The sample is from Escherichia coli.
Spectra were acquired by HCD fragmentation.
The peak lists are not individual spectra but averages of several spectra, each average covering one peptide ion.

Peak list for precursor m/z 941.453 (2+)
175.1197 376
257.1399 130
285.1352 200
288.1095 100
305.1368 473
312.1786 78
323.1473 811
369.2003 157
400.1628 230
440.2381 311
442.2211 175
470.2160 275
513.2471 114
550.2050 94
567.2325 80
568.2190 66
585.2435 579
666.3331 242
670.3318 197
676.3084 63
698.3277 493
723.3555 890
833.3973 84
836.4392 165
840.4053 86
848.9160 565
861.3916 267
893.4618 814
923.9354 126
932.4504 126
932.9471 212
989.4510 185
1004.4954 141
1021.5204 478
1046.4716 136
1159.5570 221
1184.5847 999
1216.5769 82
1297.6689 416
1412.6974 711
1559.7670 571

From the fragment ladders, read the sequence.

Precursor record: m/z 941.453 | charge 2+ | neutral mass 1880.891 Da.

y ladder as read from the C-terminus, with water plus a proton (19.018) as the base:
y1 175.1197: +156.1019 = R
y2 312.1786: +137.0589 = H
y3 369.2003: +57.0217 = G
y4 440.2381: +71.0378 = A
y6 666.3331: +226.0950 = a gap that may be E + P (this step gives no order)
y7 723.3555: +57.0224 = G
y8 836.4392: +113.0837 = L/I
y9 893.4618: +57.0226 = G
y10 1021.5204: +128.0586 = Q
y11 1184.5847: +163.0643 = Y
y12 1297.6689: +113.0842 = L/I
y13 1412.6974: +115.0285 = D
y14 1559.7670: +147.0696 = F
Remainder from the last y ion to MH+: 322.13 = an unresolved gap

b ions read from the N-terminal end; the starting point is a proton (1.007):
b 323.1473: +322.1400 = an unresolved gap
b 470.2160: +147.0687 = F
b 585.2435: +115.0275 = D
b 698.3277: +113.0842 = L/I
b 861.3916: +163.0639 = Y
b 989.4510: +128.0594 = Q
b 1046.4716: +57.0206 = G
b 1159.5570: +113.0854 = L/I
b 1216.5769: +57.0199 = G

Result: <322.1400>FDLYQGLG<226.0950>AGHR, incomplete where a mass is shown. Read L as L or I.

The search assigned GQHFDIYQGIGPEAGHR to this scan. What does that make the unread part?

322.1400: GQH, 322.139 by calculation
226.0950: PE, 226.095 by calculation
Total: 1880.892 Da calculated, 1880.891 Da from the precursor.

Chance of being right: 99%
Peaks accounted for: y1 175.12, int HF-CO 257.14, int HF 285.14, b3-H2O 305.14, y2 312.18, b3 323.15, y3 369.20, int HFD 400.16, y4 440.24, a4 442.22, b4 470.22, int HFDI 513.25, b5-H2O 567.23, b5-NH3 568.22, b5 585.24, y6 666.33, a6 670.33, b6 698.33, y7 723.36, a7 833.40, y8 836.44, y15-NH3(2+) 840.41, y15(2+) 848.92, b7 861.39, y9 893.46, precursor-H2O(2+) 932.45, precursor-NH3(2+) 932.95, b8 989.45, y10-NH3 1004.50, y10 1021.52, b9 1046.47, b10 1159.56, y11 1184.58, b11 1216.58, y12 1297.67, y13 1412.70, y14 1559.77